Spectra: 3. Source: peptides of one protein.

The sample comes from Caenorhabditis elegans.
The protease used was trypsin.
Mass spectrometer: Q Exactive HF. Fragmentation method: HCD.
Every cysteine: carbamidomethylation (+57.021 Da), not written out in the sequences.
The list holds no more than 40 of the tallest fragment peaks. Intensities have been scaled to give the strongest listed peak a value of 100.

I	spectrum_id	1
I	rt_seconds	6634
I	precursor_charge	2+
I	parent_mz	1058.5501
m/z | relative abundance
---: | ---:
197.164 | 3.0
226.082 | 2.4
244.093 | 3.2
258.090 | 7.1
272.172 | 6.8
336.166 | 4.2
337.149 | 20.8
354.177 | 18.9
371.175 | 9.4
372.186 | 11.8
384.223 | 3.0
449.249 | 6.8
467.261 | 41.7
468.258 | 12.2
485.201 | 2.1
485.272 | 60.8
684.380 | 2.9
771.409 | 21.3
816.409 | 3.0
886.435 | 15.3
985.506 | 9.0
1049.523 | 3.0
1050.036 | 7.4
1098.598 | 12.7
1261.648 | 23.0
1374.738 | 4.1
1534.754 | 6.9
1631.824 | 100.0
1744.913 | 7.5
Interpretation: ENKLPCIYLVDSGGANLPR
Probability: 0.99
Could also be: -
Annotation:
b(2)-H2O: 226.082
b(2): 244.093
PC internal: 258.090
y(2): 272.172
b(3)-H2O: 354.177
LPC internal: 371.175
b(3): 372.186
b(4)-H2O: 467.261
b(4): 485.272
y(7): 684.380
y(8): 771.409
y(15)++: 816.409
y(9): 886.435
y(10): 985.506
prec-NH3++: 1050.036
y(11): 1098.598
y(12): 1261.648
y(13): 1374.738
y(14): 1534.754
y(15): 1631.824
y(16): 1744.913

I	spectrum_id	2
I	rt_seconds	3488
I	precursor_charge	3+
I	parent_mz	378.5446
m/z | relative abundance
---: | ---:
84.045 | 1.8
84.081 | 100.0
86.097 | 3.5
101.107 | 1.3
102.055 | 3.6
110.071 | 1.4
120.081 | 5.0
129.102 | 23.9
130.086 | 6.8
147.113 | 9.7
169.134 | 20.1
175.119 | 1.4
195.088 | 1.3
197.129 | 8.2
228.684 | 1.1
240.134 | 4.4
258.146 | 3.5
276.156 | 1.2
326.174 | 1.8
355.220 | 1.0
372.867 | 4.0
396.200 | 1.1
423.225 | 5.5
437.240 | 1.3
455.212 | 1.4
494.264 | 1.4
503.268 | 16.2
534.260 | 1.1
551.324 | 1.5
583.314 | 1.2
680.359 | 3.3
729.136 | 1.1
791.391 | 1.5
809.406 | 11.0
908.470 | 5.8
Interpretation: KPVEEKFEK
Probability: 0.99
Could also be: -
Annotation:
immonium E-H2O: 84.045
immonium K-NH3: 84.081
a(1): 101.107
immonium E: 102.055
immonium F: 120.081
y(1)-H2O: 129.102
y(1)-NH3: 130.086
y(1): 147.113
y(2)-H2O: 258.146
y(2): 276.156
PVE internal: 326.174
prec-NH3+++: 372.867
y(6)-H2O++: 396.200
y(3): 423.225
b(4)-NH3: 437.240
PVEE internal: 455.212
b(8)++: 494.264
y(8)++: 503.268
EEKF internal: 534.260
y(4): 551.324
b(5): 583.314
y(5): 680.359
y(6)-H2O: 791.391
y(6): 809.406
y(7): 908.470

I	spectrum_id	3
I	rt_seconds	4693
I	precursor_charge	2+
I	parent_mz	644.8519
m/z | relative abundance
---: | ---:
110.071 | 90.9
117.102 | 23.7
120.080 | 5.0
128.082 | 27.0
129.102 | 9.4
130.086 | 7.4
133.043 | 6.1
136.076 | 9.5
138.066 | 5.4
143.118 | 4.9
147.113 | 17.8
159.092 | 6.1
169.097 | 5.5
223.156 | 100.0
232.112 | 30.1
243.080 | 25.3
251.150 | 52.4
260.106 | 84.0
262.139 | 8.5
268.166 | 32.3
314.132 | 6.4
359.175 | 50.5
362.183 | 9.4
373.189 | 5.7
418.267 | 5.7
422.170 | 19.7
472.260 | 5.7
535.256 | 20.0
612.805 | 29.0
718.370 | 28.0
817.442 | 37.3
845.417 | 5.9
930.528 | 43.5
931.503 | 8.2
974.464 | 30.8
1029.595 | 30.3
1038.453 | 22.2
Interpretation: VCVIVANDATVK
Probability: 0.99
Could also be: -
Annotation:
y(1)-H2O: 129.102
y(1)-NH3: 130.086
immonium C(cam): 133.043
y(1): 147.113
a(2): 232.112
b(2): 260.106
b(3): 359.175
CVI internal: 373.189
y(4): 418.267
b(4): 472.260
y(7): 718.370
y(8): 817.442
y(9): 930.528
y(10): 1029.595

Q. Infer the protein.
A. Probable methylcrotonoyl-CoA carboxylase beta chain, mitochondrial (mccc-2, P34385).

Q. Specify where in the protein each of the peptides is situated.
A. VCVIVANDATVK (175-186), ENKLPCIYLVDSGGANLPR (207-225), KPVEEKFEK (552-560).

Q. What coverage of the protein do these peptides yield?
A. 7% (40 of 608 residues).